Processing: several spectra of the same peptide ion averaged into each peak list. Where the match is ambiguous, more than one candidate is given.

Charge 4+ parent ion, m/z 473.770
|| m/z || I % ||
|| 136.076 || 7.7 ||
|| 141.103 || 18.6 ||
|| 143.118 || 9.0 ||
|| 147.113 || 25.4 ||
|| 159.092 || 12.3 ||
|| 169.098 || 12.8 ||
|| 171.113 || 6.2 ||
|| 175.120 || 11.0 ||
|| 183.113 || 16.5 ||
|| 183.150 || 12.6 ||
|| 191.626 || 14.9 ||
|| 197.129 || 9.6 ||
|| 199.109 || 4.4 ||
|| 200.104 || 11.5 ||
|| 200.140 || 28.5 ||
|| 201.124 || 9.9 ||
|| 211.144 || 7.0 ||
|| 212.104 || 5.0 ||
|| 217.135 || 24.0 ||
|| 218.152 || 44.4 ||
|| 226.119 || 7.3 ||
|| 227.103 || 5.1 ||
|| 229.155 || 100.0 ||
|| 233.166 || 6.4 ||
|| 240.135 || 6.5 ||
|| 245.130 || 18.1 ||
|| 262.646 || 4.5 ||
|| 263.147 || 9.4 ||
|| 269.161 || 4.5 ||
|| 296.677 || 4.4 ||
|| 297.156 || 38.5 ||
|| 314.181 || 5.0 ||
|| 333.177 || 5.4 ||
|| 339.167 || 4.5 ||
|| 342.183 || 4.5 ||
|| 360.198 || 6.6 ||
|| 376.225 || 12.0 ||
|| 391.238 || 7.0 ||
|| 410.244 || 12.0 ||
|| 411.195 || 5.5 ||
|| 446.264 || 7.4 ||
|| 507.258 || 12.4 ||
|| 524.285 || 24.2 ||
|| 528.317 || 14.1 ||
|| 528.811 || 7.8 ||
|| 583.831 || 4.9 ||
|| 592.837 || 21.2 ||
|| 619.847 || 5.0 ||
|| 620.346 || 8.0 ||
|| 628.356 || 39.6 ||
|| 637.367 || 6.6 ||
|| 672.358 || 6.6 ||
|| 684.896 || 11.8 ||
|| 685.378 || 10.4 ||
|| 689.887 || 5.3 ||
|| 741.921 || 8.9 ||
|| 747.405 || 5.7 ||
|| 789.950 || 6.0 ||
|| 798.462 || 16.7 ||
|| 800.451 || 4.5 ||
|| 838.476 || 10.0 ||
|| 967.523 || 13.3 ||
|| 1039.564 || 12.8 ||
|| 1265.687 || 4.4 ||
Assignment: PAQINIAEVRKPELDAK (confidence 0.99)
Formula: C83H142N24O26 | Theoretical neutral mass: 1891.0527 Da | Share of listed intensity explained: 52% | Organism: Escherichia coli
Labelled peaks:
y1+ 147.11
y2+ 218.15
y3+ 333.18
y4+ 446.26
y6+ 672.36
y7+ 800.45
y9++ 528.32
y10++ 592.84
y11++ 628.36
y12++ 684.90
y13++ 741.92
y14++ 798.46
b2+ 169.10
b3+ 297.16
b4+ 410.24
b5+ 524.29
b6+ 637.37
y2-H2O+ 200.14
y2-NH3+ 201.12
y10-H2O++ 583.83
y11-NH3++ 619.85
y14-NH3++ 789.95
b5-NH3+ 507.26
b6-NH3+ 620.35
a2+ 141.10
a3+ 269.16
int. PE-CO 199.11
int. AQ 200.10
int. PE 227.10
y9++ isotope 528.81

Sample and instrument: The sample derives from Escherichia coli. Fragmentation technique: HCD.